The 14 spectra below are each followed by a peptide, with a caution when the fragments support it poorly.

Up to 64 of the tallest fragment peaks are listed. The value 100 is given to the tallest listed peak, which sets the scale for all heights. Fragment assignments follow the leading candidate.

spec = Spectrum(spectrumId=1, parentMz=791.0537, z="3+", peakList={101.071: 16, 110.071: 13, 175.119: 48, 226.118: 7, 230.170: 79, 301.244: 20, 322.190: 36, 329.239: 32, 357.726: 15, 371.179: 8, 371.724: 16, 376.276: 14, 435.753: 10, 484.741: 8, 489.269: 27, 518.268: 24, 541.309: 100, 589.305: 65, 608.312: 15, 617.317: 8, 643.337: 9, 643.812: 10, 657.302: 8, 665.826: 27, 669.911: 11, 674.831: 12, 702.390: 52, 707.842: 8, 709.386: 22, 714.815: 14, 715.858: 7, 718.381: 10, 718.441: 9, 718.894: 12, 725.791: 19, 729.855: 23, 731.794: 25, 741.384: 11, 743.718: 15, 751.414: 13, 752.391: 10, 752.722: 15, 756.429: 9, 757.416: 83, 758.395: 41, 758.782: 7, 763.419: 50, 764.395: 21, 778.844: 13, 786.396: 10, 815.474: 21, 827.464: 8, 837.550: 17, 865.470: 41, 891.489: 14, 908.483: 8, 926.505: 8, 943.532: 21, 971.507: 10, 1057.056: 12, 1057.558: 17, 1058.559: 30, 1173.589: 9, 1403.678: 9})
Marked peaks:
mz,ion
175.12,y1 +R
518.27,y5
589.31,y6 +A
702.39,y7 +I
815.47,y8 +L
943.53,y9 +Q
1058.56,y10 +D
1173.59,y11 +D
1403.68,y13 +TE
371.18,b4 2+
484.74,b6 2+ +VQ
657.30,b9 2+ +TED
714.82,b10 2+ +D
778.84,b11 2+ +Q
926.51,y9-NH3
322.19,b4-H3PO4 2+
371.72,b5-H3PO4 2+
435.75,b6-H3PO4 2+
608.31,b9-H3PO4 2+
665.83,b10-H3PO4 2+
729.86,b11-H3PO4 2+
786.40,b12-H3PO4 2+
758.40,p-H3PO4 3+
101.07,Imm-Q
230.17,whole tag
Call: [TMT6plex]-SRTS[Phospho]VQTEDDQLIAGQSAR
Confidence: 65%
Competing matches: [TMT6plex]-S[Phospho]RTSVQTEDDQLIAGQSAR (25%); [TMT6plex]-SRT[Phospho]SVQTEDDQLIAGQSAR (10%)
Same sequence; the site is what is uncertain.

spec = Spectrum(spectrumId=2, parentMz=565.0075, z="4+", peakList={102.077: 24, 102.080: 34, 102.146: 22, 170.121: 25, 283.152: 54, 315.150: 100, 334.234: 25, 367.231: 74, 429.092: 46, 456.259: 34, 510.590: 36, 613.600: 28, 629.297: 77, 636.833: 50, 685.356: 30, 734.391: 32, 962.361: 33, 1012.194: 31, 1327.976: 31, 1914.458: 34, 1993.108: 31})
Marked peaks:
mz,ion
456.26,y4
367.23,b1 +[TMT6plex]-H
629.30,b3 +M[Oxidation]D
315.15,b3 2+
Call: [TMT6plex]-HM[Oxidation]DPPPAPM[Oxidation]QDRS[Phospho]PSPR
Confidence: 55%

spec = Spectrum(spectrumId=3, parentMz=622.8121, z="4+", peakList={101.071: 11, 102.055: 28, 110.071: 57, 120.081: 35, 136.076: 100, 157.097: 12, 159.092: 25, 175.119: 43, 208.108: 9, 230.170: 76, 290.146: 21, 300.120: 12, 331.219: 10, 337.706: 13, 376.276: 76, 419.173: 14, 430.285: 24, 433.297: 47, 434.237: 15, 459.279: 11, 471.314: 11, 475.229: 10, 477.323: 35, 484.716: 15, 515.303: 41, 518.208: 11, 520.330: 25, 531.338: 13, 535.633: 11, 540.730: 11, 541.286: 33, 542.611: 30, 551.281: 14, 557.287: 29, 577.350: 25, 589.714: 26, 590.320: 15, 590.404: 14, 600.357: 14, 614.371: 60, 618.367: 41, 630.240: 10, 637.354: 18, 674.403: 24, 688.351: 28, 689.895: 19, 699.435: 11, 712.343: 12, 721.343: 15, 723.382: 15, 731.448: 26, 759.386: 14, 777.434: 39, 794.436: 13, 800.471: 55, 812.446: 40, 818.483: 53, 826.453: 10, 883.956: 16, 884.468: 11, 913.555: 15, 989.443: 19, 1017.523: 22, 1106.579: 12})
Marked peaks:
mz,ion
376.28,y1 +K[TMT6plex]
433.30,y2 +G
520.33,y3 +S
577.35,y4 +G
674.40,y5 +P
337.71,y5 2+
331.22,b1 +[TMT6plex]-T
430.29,b2 +V
531.34,b3 +T
618.37,b4 +S
731.45,b5 +L
818.48,b6 +S
600.36,b4-H2O
800.47,b6-H2O
913.56,b7-H2O
300.12,internal PSD
230.17,whole tag
Call: [TMT6plex]-TVTSLSLPSDGTGDSS[Phospho]PGSGK[TMT6plex]
Confidence: 55%
Competing matches: [TMT6plex]-TVTSLSLPS[Phospho]DGTGDSSPGSGK[TMT6plex] (20%); [TMT6plex]-TVTSLSLPSDGTGDS[Phospho]SPGSGK[TMT6plex] (15%); [TMT6plex]-TVTSLSLPSDGT[Phospho]GDSSPGSGK[TMT6plex] (5%)
Same sequence; the site is what is uncertain.
Protein's organism: Rattus norvegicus

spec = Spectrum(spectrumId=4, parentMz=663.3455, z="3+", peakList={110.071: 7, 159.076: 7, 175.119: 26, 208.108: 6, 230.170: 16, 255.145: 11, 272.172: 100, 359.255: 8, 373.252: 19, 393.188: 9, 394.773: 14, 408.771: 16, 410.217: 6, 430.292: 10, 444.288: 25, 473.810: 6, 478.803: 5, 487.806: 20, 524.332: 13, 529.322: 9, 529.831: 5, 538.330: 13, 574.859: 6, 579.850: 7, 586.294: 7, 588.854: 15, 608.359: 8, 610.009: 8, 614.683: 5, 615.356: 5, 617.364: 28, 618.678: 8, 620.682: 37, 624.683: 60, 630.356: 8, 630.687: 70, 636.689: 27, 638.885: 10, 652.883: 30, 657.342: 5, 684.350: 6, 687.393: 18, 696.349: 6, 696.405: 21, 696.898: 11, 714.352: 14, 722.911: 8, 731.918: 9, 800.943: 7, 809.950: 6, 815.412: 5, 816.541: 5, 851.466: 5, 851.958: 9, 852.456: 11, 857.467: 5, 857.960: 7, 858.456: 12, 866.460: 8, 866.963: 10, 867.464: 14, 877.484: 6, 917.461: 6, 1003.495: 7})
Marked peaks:
mz,ion
175.12,y1 +R
272.17,y2 +P
373.25,b3 2+ +[TMT6plex]-K[TMT6plex]GT
816.54,b4 +A
408.77,b4 2+
444.29,b5 2+ +A
487.81,b6 2+ +S
538.33,b7 2+ +T
588.85,b8 2+ +T
617.36,b9 2+ +G
652.88,b10 2+ +A
696.41,b11 2+ +S
731.92,b12 2+ +A
255.15,y2-NH3
586.29,y6-H3PO4
714.35,y8-H3PO4
478.80,b6-H2O 2+
529.32,b7-H2O 2+
579.85,b8-H2O 2+
608.36,b9-H2O 2+
687.39,b11-H2O 2+
722.91,b12-H2O 2+
809.95,b14-H3PO4 2+
630.69,p-H3PO4 3+
657.34,p-H2O 3+
159.08,internal GT
230.17,whole tag
Call: [TMT6plex]-K[TMT6plex]GTAASTTGASASS[Phospho]PR
Confidence: 95%
Mods: a TMT 6/10/11-plex tag on the N-terminus, a TMT 6/10/11-plex tag on K1 and phosphorylation on S14
Order taken from the database: K1-T3, S13-S14

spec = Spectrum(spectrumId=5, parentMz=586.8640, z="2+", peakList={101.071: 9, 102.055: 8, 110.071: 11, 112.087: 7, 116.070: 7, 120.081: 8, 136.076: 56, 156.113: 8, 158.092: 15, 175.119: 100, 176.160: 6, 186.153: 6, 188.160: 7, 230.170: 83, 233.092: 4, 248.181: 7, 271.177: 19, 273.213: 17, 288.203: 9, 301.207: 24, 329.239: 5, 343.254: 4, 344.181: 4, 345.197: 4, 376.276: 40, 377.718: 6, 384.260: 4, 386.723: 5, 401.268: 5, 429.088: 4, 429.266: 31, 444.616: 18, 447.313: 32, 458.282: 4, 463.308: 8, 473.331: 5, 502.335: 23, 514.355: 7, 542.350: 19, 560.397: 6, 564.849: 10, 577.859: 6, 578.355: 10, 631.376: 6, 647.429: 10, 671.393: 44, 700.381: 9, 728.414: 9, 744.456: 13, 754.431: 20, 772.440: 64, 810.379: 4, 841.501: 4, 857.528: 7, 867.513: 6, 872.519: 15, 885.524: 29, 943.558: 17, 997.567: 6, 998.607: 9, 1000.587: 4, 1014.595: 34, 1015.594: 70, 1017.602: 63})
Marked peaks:
mz,ion
175.12,y1 +R
288.20,y2 +L
502.34,y4 +TI
631.38,y5 +E
744.46,y6 +L
872.52,y7 +Q
301.21,b1 +[TMT6plex]-A
429.27,b2 +Q
542.35,b3 +L
671.39,b4 +E
772.44,b5 +T
885.52,b6 +I
998.61,b7 +L
158.09,y1-NH3
271.18,y2-NH3
384.26,y3-NH3
754.43,b5-H2O
867.51,b6-H2O
273.21,a1
401.27,a2
514.36,a3
857.53,a6
577.86,p-H2O 2+
578.36,p-NH3 2+
344.18,internal LET
101.07,Imm-Q
102.06,Imm-E
112.09,Imm-R-NH3
230.17,whole tag
Call: [TMT6plex]-AQLETILR
Confidence: 99%
Mods: a TMT 6/10/11-plex tag on the N-terminus
Protein's organism: Rattus norvegicus
Order taken from the database: none

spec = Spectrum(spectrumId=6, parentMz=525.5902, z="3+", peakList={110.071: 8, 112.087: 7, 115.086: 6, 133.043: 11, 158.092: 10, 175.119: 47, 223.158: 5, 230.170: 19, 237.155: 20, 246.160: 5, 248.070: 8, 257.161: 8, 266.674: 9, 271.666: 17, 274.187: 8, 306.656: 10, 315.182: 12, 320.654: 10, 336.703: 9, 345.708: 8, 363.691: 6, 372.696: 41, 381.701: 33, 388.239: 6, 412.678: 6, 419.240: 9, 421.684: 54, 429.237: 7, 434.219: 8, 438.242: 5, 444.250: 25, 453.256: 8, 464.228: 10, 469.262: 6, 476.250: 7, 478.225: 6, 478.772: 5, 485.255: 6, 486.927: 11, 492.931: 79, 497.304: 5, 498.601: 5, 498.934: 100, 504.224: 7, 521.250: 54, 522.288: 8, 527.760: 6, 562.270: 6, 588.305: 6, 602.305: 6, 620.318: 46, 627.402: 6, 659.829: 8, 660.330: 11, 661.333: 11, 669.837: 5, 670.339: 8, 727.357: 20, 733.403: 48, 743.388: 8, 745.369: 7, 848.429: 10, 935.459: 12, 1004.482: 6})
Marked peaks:
mz,ion
175.12,y1 +R
274.19,y2 +V
434.22,y3 +C[Carbamidomethyl]
521.25,y4 +S
620.32,y5 +V
733.40,y6 +I
848.43,y7 +D
935.46,y8 +S
237.16,b2 2+ +[TMT6plex]-SR
320.65,b3 2+ +S[Phospho]
421.68,b5 2+ +SD
478.23,b6 2+ +I
527.76,b7 2+ +V
158.09,y1-NH3
257.16,y2-NH3
504.22,y4-NH3
602.31,y5-H2O
1004.48,y9-H3PO4
271.67,b3-H3PO4 2+
315.18,b4-H3PO4 2+
372.70,b5-H3PO4 2+
412.68,b5-H2O 2+
429.24,b6-H3PO4 2+
478.77,b7-H3PO4 2+
522.29,b8-H3PO4 2+
562.27,b8-H2O 2+
492.93,p-H3PO4 3+
248.07,internal SC[Carbamidomethyl]
112.09,Imm-R-NH3
133.04,Imm-C(cam)
230.17,whole tag
Call: [TMT6plex]-SRS[Phospho]SDIVSC[Carbamidomethyl]VR
Confidence: 95%
Mods: a TMT 6/10/11-plex tag on the N-terminus, phosphorylation on S3 and carbamidomethylation on C9
Protein's organism: Rattus norvegicus
Order taken from the database: S1-R2

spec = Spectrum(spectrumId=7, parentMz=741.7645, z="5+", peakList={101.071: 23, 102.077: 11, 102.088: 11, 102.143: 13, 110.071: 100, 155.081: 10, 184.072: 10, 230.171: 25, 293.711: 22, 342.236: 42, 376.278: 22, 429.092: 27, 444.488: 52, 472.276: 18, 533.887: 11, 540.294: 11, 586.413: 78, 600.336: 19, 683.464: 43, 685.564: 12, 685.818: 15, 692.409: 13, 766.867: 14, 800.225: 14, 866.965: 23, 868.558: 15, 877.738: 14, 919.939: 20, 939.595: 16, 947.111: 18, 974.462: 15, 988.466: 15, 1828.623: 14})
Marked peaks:
mz,ion
376.28,y1 +K[TMT6plex]
586.41,y3 +PL
293.71,y3 2+
683.46,y4 +P
342.24,y4 2+
868.56,y6 +QG
939.60,y7 +A
472.28,b2 +[TMT6plex]-NQ
600.34,b3 +Q
155.08,internal PG
101.07,Imm-Q
110.07,Imm-H
230.17,whole tag
Call: [TMT6plex]-NQQQQQGNNHTNGTGHPGNQDSGHAQGPPLK[TMT6plex]
Confidence: 60%

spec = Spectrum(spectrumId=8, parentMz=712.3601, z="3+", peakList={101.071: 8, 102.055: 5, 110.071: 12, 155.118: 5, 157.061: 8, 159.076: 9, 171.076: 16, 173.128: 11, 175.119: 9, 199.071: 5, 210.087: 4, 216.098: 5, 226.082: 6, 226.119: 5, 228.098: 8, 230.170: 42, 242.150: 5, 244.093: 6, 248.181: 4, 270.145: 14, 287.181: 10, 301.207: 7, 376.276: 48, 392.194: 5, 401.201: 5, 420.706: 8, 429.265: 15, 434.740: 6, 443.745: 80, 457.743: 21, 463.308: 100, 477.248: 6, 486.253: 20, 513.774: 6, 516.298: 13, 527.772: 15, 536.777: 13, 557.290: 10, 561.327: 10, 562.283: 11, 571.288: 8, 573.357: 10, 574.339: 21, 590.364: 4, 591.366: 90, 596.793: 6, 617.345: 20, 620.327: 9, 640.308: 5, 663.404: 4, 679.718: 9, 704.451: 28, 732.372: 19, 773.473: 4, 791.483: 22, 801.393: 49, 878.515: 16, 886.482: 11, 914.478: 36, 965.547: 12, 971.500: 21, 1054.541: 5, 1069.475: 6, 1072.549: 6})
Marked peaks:
mz,ion
376.28,y1 +K[TMT6plex]
463.31,y2 +S
591.37,y3 +Q
704.45,y4 +L
791.48,y5 +S
878.52,y6 +S
965.55,y7 +S
301.21,b1 +[TMT6plex]-A
429.27,b2 +Q
516.30,b3 +S
617.35,b4 +T
732.37,b5 +D
1069.48,b8 +S[Phospho]LG
573.36,y3-H2O
574.34,y3-NH3
287.18,y3-H2O 2+
773.47,y5-H2O
801.39,b6-H3PO4
914.48,b7-H3PO4
971.50,b8-H3PO4
1072.55,b9-H3PO4
159.08,internal GT
216.10,internal QS
242.15,internal LQ
101.07,Imm-Q
230.17,whole tag
Call: [TMT6plex]-AQSTDS[Phospho]LGTSSSLQSK[TMT6plex]
Confidence: 99%
Mods: a TMT 6/10/11-plex tag on the N-terminus, phosphorylation on S6 and a TMT 6/10/11-plex tag on K16
Protein's organism: Rattus norvegicus
Order taken from the database: S6-G8

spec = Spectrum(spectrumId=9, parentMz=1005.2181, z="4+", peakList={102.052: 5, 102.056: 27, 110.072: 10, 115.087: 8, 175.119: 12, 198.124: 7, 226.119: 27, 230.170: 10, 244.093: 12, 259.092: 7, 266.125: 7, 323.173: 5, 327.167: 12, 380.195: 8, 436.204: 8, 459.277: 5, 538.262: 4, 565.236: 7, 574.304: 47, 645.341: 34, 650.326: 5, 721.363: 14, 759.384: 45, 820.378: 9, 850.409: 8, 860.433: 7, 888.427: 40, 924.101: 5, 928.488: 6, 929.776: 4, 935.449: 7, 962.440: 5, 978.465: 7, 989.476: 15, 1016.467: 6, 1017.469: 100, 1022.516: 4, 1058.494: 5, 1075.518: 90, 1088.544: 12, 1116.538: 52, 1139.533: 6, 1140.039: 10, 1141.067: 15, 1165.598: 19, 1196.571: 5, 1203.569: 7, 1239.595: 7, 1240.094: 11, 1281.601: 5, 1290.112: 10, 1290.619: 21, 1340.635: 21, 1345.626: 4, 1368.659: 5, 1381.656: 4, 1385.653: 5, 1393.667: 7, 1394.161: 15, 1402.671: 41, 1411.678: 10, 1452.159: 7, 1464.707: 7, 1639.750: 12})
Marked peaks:
mz,ion
175.12,y1 +R
226.12,y3 2+ +FE
650.33,y5 +AQ
721.36,y6 +A
850.41,y7 +E
978.47,y8 +Q
1075.52,y9 +P
538.26,y9 2+
1203.57,y10 +Q
1340.64,y11 +H
1639.75,y14 +PSD
820.38,y14 2+
459.28,b3 +[TMT6plex]-AGT
574.30,b4 +D
645.34,b5 +A
759.38,b6 +N
888.43,b7 +E
1017.47,b8 +E
1116.54,b9 +V
1022.52,b18 2+
1058.49,y9-NH3
1139.53,y21-H3PO4 2+
1239.60,y23-H3PO4 2+
1290.11,y24-H3PO4 2+
1402.67,y26-H3PO4 2+
1196.57,b10-NH3
1141.07,b21-H3PO4 2+
1290.62,b24-H3PO4 2+
860.43,a7
989.48,a8
1088.54,a9
244.09,internal NE
259.09,internal EE
266.13,internal HQ
327.17,internal PQT
565.24,internal PSDHQ
102.06,Imm-E
110.07,Imm-H
230.17,whole tag
1140.04,y21-H3PO4 2+ M+1
1240.09,y23-H3PO4 2+ M+1
Call: [TMT6plex]-AGTDANEEVPQTSLSSARPGT[Phospho]PSDHQPQEAAQFER
Confidence: 80%
Competing matches: [TMT6plex]-AGTDANEEVPQTS[Phospho]LSSARPGTPSDHQPQEAAQFER (5%); [TMT6plex]-AGTDANEEVPQTSLS[Phospho]SARPGTPSDHQPQEAAQFER (5%); [TMT6plex]-AGTDANEEVPQTSLSS[Phospho]ARPGTPSDHQPQEAAQFER (5%)
Same sequence; the site is what is uncertain.
Protein's organism: Rattus norvegicus

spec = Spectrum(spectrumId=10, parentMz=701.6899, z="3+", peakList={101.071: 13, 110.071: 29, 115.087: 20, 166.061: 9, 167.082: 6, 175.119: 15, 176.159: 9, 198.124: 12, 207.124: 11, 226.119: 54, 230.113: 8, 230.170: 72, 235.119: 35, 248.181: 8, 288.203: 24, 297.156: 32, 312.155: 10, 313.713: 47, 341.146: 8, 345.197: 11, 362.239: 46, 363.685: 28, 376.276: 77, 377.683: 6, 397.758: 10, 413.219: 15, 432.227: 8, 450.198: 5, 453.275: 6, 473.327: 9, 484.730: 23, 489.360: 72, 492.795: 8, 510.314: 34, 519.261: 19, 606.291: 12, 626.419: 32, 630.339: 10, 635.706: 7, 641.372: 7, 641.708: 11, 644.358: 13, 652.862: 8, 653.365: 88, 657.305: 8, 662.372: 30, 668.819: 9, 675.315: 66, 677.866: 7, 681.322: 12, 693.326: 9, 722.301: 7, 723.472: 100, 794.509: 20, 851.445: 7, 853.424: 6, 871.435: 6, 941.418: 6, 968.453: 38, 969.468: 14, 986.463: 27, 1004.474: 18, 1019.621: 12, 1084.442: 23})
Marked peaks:
mz,ion
376.28,y1 +K[TMT6plex]
489.36,y2 +I
626.42,y3 +H
313.71,y3 2+
723.47,y4 +P
362.24,y4 2+
794.51,y5 +A
397.76,y5 2+
1019.62,y7 +PQ
510.31,y7 2+
345.20,b1 +[TMT6plex]-D
432.23,b2 +S
519.26,b3 +S
606.29,b4 +S
1084.44,b8
453.28,y6-NH3 2+
675.32,b5-H3PO4
871.44,b7-H3PO4
986.46,b8-H3PO4
198.12,internal PQ-CO
207.12,internal PH-CO
226.12,internal PQ
235.12,internal PH
297.16,internal PQA
312.16,internal PVD
341.15,internal DPQ
101.07,Imm-Q
110.07,Imm-H
230.17,whole tag
Call: [TMT6plex]-DSSSS[Phospho]PVDPQAPHIK[TMT6plex]
Confidence: 90%
Competing matches: [TMT6plex]-DSSS[Phospho]SPVDPQAPHIK[TMT6plex] (5%)
Same sequence; the site is what is uncertain.
Mods: a TMT 6/10/11-plex tag on the N-terminus, phosphorylation on S5 and a TMT 6/10/11-plex tag on K15
Protein's organism: Rattus norvegicus
Order taken from the database: S5-D8, P9-Q10

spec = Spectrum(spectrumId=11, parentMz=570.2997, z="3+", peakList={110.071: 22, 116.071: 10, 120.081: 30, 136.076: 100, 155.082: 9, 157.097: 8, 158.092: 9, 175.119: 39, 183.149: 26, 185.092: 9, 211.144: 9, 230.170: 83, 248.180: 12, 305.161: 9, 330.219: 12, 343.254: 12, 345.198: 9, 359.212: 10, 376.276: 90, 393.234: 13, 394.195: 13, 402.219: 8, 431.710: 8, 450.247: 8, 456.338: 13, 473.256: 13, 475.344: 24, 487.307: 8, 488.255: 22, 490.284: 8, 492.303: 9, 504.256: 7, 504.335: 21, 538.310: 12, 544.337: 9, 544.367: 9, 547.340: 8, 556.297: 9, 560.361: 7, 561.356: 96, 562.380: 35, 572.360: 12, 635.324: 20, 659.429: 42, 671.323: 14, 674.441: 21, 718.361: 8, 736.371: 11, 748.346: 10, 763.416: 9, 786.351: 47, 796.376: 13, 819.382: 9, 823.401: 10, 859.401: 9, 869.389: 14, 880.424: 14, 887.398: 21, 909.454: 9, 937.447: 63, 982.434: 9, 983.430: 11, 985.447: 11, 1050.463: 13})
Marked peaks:
mz,ion
376.28,y1 +K[TMT6plex]
475.34,y2 +V
562.38,y3 +S
659.43,y4 +P
330.22,y4 2+
393.23,b1 +[TMT6plex]-Y
556.30,b2 +Y
671.32,b3 +D
786.35,b4 +D
887.40,b5 +T
1050.46,b6 +Y
544.37,y3-H2O
869.39,b5-H2O
859.40,a5
136.08,Imm-Y
230.17,whole tag
Call: [TMT6plex]-YYDDTYPSVK[TMT6plex]
Confidence: 99%
Mods: a TMT 6/10/11-plex tag on the N-terminus and a TMT 6/10/11-plex tag on K10
Protein's organism: Rattus norvegicus
Order taken from the database: none

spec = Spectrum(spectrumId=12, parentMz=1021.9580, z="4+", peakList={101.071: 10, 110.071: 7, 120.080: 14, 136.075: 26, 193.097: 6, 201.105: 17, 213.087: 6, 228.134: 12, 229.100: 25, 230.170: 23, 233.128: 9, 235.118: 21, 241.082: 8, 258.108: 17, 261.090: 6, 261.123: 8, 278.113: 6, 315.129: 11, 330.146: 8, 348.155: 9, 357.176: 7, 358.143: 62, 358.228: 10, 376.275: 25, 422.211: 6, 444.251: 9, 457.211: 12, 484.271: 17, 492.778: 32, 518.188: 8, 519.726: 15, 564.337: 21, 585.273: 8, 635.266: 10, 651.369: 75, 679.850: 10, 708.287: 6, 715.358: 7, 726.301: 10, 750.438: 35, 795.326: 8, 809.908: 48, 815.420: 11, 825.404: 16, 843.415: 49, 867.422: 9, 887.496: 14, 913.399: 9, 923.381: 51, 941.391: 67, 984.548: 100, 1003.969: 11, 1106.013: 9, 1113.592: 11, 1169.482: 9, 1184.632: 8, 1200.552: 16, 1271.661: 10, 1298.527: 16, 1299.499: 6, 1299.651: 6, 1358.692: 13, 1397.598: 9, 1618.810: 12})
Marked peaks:
mz,ion
376.28,y1 +K[TMT6plex]
564.34,y3 +GM
651.37,y4 +S
750.44,y5 +V
887.50,y6 +H
444.25,y6 2+
984.55,y7 +P
492.78,y7 2+
1113.59,y8 +E
1184.63,y9 +A
1271.66,y10 +S
1358.69,y11 +S
679.85,y11 2+
1618.81,y13 +PY
809.91,y13 2+
867.42,y14 2+ +D
1003.97,y17 2+ +GTD
1106.01,y19 2+ +GF
358.23,b1 +[TMT6plex]-Q
726.30,b5
941.39,b7 +SQ
1169.48,b9 +PM
1298.53,b10 +E
1397.60,b11 +V
484.27,b3-H3PO4
708.29,b5-H2O
715.36,b6-H3PO4
795.33,b6-H2O
843.42,b7-H3PO4
923.38,b7-H2O
1200.55,b10-H3PO4
913.40,a7
201.11,internal PM-CO
213.09,internal DP
228.13,internal VQ
229.10,internal PM
233.13,internal PY-CO
235.12,internal PH
258.11,internal QE
261.09,internal ME
261.12,internal PY
278.11,internal GYG
315.13,internal QEG
330.15,internal PYS-H2O
348.16,internal PYS
357.18,internal EVQ
358.14,internal PME
457.21,internal PMEV
585.27,internal PMEVQ
635.27,internal PYSSAE
101.07,Imm-Q
110.07,Imm-H
120.08,Imm-F
136.08,Imm-Y
230.17,whole tag
Call: [TMT6plex]-QGS[Phospho]GSSQPMEVQEGYGFGTDDPYSSAEPHVSGMK[TMT6plex]
Confidence: 98%
Mods: a TMT 6/10/11-plex tag on the N-terminus, phosphorylation on S3 and a TMT 6/10/11-plex tag on K34
Order taken from the database: G2-S5, S6-Q7, P8-M9, Q12-Y15, G16-F17, G18-D20, P22-Y23, G32-M33

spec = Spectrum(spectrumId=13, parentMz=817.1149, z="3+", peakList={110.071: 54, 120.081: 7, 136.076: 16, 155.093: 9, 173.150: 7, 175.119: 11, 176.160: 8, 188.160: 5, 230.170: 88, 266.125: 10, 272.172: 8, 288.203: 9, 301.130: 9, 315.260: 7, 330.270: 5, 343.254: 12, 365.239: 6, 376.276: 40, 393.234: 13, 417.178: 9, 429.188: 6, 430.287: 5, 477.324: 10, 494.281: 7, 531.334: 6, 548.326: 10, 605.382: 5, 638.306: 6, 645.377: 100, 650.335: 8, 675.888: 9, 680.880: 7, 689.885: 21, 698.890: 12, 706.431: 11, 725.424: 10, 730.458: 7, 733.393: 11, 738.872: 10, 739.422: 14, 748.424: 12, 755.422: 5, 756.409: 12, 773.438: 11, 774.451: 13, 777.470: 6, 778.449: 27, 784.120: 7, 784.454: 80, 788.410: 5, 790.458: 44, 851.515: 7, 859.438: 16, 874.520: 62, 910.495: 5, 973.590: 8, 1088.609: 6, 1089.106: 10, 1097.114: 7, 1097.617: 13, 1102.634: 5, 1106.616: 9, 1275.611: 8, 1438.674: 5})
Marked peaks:
mz,ion
376.28,y1 +K[TMT6plex]
477.32,y2 +T
605.38,y3 +Q
706.43,y4 +T
777.47,y5 +A
874.52,y6 +P
973.59,y7 +V
1102.63,y8 +E
851.52,y11 2+ +LEK[TMT6plex]
393.23,b1 +[TMT6plex]-Y
494.28,b2 +T
738.87,b8 2+
788.41,b9 2+ +V
650.34,b4-H3PO4
689.89,b8-H3PO4 2+
739.42,b9-H3PO4 2+
365.24,a1
784.45,p-H3PO4 3+
136.08,Imm-Y
230.17,whole tag
Call: [TMT6plex]-YTS[Phospho]SLEK[TMT6plex]EVPATQTK[TMT6plex]
Confidence: 50%
Competing matches: [TMT6plex]-YTSS[Phospho]LEK[TMT6plex]EVPATQTK[TMT6plex] (45%)
Same sequence; the site is what is uncertain.
Protein's organism: Rattus norvegicus

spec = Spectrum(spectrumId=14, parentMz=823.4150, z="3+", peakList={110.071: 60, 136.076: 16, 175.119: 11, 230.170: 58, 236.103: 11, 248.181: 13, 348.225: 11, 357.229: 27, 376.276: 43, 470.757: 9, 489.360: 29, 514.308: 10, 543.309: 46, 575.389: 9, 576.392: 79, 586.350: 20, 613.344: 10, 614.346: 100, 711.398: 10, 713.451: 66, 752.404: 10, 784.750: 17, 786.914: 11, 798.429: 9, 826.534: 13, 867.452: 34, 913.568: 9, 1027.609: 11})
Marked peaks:
mz,ion
376.28,y1 +K[TMT6plex]
489.36,y2 +L
576.39,y3 +S
713.45,y4 +H
357.23,y4 2+
826.53,y5 +L
913.57,y6 +S
1027.61,y7 +N
514.31,y7 2+
752.40,y11 2+
543.31,b4
614.35,b5 +A
711.40,b6 +P
798.43,b7 +S
348.23,y4-H2O 2+
786.91,y12-H3PO4 2+
867.45,b8-H3PO4
586.35,a5
110.07,Imm-H
136.08,Imm-Y
230.17,whole tag
Call: [TMT6plex]-AGGQAPSS[Phospho]PSYENSLHSLK[TMT6plex]
Confidence: 95%
Mods: a TMT 6/10/11-plex tag on the N-terminus, phosphorylation on S8 and a TMT 6/10/11-plex tag on K19
Order taken from the database: A1-Q4, P9-E12

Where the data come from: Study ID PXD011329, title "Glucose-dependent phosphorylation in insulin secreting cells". The sample was sourced from Rattus norvegicus. Peptides were produced with trypsin as the protease. The instrument in this experiment was LTQ Orbitrap Elite.